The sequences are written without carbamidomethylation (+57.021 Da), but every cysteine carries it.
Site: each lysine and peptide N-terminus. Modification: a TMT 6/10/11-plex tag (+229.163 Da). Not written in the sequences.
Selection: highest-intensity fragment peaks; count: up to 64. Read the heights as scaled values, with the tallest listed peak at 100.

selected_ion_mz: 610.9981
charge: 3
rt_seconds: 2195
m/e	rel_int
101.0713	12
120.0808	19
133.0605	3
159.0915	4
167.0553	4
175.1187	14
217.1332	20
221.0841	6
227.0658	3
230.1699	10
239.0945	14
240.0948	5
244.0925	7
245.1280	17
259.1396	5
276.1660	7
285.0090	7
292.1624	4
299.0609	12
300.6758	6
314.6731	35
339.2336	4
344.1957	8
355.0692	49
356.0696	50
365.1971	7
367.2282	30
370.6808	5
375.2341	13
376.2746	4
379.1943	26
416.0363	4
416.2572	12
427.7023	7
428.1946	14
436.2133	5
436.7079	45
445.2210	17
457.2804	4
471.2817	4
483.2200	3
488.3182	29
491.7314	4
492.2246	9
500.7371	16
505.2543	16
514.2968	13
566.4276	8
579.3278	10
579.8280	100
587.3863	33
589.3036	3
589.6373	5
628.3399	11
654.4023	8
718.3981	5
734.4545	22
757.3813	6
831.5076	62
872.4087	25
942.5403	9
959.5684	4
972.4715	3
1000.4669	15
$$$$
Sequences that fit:
1. HFNEDQPFVLVTR: secure, 99%
Formula: C81[13C]4H128N21[15N]O23 | Precursor mass error: +5.3 ppm | Bond coverage: 12 of 12 | Precursor neutral mass: 1829.972 Da
Fragment ions: 101.0713 -> Imm-Q, 120.0808 -> Imm-F, 175.1187 -> y1, 217.1332 -> internal PF-CO, 230.1699 -> intact tag, 244.0925 -> internal NE, 245.1280 -> internal PF, 259.1396 -> y2-NH3, 276.1660 -> y2, 314.6731 -> b3++, 339.2336 -> a1, 344.1957 -> internal PFV, 367.2282 -> b1, 370.6808 -> b4-NH3++, 375.2341 -> y3, 379.1943 -> b4++, 416.2572 -> y7++, 427.7023 -> b5-H2O++, 428.1946 -> b5-NH3++, 436.7079 -> b5++, 457.2804 -> internal PFVL, 471.2817 -> y8-H2O++, 488.3182 -> y4, 491.7314 -> b6-H2O++, 492.2246 -> b6-NH3++, 500.7371 -> b6++, 514.2968 -> b2, 587.3863 -> y5, 628.3399 -> b3, 734.4545 -> y6, 757.3813 -> b4, 831.5076 -> y7, 872.4087 -> b5, 942.5403 -> y8-NH3, 959.5684 -> y8, 972.4715 -> a6, 1000.4669 -> b6

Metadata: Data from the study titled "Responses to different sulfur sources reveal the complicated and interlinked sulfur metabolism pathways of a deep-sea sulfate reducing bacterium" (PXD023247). Origin (species): Oceanidesulfovibrio marinus. The sample: run type: fraction series; strain: CS1; material: cells. Proteolysis: trypsin. The fragmentation method was HCD, and the measurements were made on Q Exactive Plus.